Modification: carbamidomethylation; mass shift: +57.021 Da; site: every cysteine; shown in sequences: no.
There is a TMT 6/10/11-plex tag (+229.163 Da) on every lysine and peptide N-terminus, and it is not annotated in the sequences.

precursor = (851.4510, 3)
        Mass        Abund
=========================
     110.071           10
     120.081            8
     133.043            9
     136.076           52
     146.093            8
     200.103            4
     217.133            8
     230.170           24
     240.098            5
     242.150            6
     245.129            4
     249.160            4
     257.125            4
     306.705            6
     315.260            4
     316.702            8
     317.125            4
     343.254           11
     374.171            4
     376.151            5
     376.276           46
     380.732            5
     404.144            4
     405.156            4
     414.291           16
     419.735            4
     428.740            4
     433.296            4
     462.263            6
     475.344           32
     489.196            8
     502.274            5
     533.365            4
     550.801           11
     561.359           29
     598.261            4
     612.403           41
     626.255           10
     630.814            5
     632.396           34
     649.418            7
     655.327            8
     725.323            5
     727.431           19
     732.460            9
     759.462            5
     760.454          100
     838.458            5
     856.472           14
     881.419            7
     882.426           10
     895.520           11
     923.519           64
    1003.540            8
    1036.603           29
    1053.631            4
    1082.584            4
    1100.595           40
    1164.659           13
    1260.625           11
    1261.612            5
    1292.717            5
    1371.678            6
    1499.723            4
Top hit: IAFAQYLQQCPFEDHVK
Confidence in the match: high, 99%
Formula: C112[13C]8H180N26[15N]2O31S | Calculated monoisotopic mass: 2551.3299 Da | Mass error: +0.5 ppm | Matched intensity: 87% | Bond coverage: 16 of 16 | Taxon: Homo sapiens | Neutral mass: 2551.331 Da | Cleavage: one end was not made by the enzyme
Peaks accounted for: b5 at 760.454, b6 at 923.519, immonium Y at 136.076, y1 at 376.276, y3 at 612.403, y7 at 1100.595, b4 at 632.396, y2 at 475.344, b3 at 561.359, b7 at 1036.603, tag ion at 230.170, y4 at 727.431, b2 at 414.291, y5 at 856.472, b8 at 1164.659, b1 at 343.254, y7++ at 550.801, y8 at 1260.625, a6 at 895.520, immonium H at 110.071, internal PFEDH at 626.255, immonium C(cam) at 133.043, a5 at 732.460, internal PF-CO at 217.133, internal PFED at 489.196, y6 at 1003.540, immonium F at 120.081, y3++ at 306.705, internal LQ at 242.150, y8++ at 630.814, internal PFEDHV at 725.323, y6++ at 502.274, y5-H2O at 838.458, b9 at 1292.717, internal PF at 245.129, internal PFE at 374.171, a1 at 315.260, y5-H2O++ at 419.735, a3 at 533.365, internal QQ at 257.125, y7-H2O at 1082.584, internal CPF at 405.156, y10-NH3 at 1499.723, internal AQ at 200.103, y5++ at 428.740

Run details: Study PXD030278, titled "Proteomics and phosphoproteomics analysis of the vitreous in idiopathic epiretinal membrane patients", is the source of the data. This one is from Homo sapiens. Conditions of this sample: material: vitreous humor. Cleavage enzyme: trypsin. The instrument was Orbitrap Exploris 480, and the fragmentation method was HCD.